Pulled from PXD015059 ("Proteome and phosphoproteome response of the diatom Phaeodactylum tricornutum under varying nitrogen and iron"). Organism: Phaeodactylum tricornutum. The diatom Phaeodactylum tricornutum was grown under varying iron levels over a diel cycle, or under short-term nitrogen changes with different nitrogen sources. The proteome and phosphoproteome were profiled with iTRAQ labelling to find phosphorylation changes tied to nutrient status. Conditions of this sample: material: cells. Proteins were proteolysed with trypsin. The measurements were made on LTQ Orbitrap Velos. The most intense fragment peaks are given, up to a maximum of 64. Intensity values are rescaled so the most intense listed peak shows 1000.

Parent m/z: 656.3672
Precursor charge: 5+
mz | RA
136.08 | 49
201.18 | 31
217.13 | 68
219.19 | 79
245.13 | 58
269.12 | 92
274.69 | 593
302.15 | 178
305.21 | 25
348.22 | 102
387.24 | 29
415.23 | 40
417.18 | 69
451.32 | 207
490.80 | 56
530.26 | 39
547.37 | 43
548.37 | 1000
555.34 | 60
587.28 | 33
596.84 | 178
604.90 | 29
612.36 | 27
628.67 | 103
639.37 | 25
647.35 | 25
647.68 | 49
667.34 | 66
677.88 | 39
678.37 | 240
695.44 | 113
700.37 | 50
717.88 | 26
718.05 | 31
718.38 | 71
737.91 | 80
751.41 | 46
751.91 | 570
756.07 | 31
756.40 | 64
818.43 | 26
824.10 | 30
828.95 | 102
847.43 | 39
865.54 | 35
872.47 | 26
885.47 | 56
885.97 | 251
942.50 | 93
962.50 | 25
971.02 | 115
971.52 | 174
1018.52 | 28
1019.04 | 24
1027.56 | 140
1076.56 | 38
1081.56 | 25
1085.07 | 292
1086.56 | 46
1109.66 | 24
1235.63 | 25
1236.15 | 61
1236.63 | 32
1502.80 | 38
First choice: (itraq8)-K(itraq8)NEPDYFPGNLGIDPFGLFPK(itraq8)
Confidence: 99%
Calculated mass: 3276.7951 Da | Cleavages seen: 15 of 20 | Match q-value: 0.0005 | Source protein: Protein fucoxanthin chlorophyll a/c protein (Lhcr6, B7G4U8) | Protein's organism: Phaeodactylum tricornutum | Order not fixed by the main ion series: K1-E3, P4-D5, P8-G9, P15-F16
Peak assignments:
  136.08 Y immonium
  217.13 int FP-CO
  245.13 int FP
  269.12 int PGN
  274.69 y2++
  302.15 int FPG
  305.21 intact tag
  348.22 y3++
  415.23 int PFGL
  417.18 int DPFG
  451.32 y1
  490.80 b3++
  548.37 y2
  555.34 y7++
  596.84 b5++
  678.37 b6++
  695.44 y3
  751.91 b7++
  828.95 b9++
  865.54 y5
  885.97 b10++
  942.50 b11++
  962.50 b12-NH3++
  971.02 b12++
  971.52 b12++ isotope
  1019.04 b13-NH3++
  1027.56 b13++
  1076.56 b14-NH3++
  1085.07 b14++
  1109.66 y7
  1235.63 b17++
  1236.15 b17++ isotope
  1502.80 b7